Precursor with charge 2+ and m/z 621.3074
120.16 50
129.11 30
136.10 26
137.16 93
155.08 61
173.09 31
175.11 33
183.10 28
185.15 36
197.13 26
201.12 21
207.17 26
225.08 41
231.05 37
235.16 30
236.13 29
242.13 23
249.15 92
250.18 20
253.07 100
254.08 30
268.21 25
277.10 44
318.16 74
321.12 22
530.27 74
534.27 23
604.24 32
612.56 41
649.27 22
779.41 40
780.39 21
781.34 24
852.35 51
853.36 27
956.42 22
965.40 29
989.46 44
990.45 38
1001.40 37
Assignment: EFIANHPDYK(+8)
ID confidence: 0.99
PTMs: a heavy SILAC label on K10
Formula: C51[13C]6H80N12[15N]2O17
Monoisotopic mass: 1240.5968 Da
Precursor error: +2.8 ppm
Intensity explained: 46%
Cleavages seen: 6 of 9
Protein: Glutamate--cysteine ligase catalytic subunit (GCLC, P48506)
Position in protein: 579-588
Taxon: Homo sapiens
Neutral mass: 1240.600 Da
Stretches of unproven order: E1-F2, N5-H6, P7-D8
Peak identities:
120.16 50 F immonium
129.11 30 unassigned
136.10 26 Y immonium
137.16 93 y1-H2O
155.08 61 y1
173.09 31 unassigned
175.11 33 unassigned
183.10 28 unassigned
185.15 36 unassigned
197.13 26 unassigned
201.12 21 unassigned
207.17 26 unassigned
225.08 41 unassigned
231.05 37 unassigned
235.16 30 unassigned
236.13 29 unassigned
242.13 23 unassigned
249.15 92 a2
250.18 20 unassigned
253.07 100 unassigned
254.08 30 unassigned
268.21 25 unassigned
277.10 44 b2
318.16 74 y2
321.12 22 unassigned
530.27 74 y4
534.27 23 unassigned
604.24 32 unassigned
612.56 41 parent-H2O²⁺
649.27 22 y5-H2O
779.41 40 unassigned
780.39 21 unassigned
781.34 24 y6
852.35 51 y7
853.36 27 y7 iso1
956.42 22 unassigned
965.40 29 y8
989.46 44 unassigned
990.45 38 unassigned
1001.40 37 unassigned

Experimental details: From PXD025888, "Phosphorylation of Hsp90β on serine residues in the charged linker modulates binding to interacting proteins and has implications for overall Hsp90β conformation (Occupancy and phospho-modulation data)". Organism of origin: Homo sapiens. Data acquired on Orbitrap Fusion. Fragment m/z values are accurate only to about 0.5.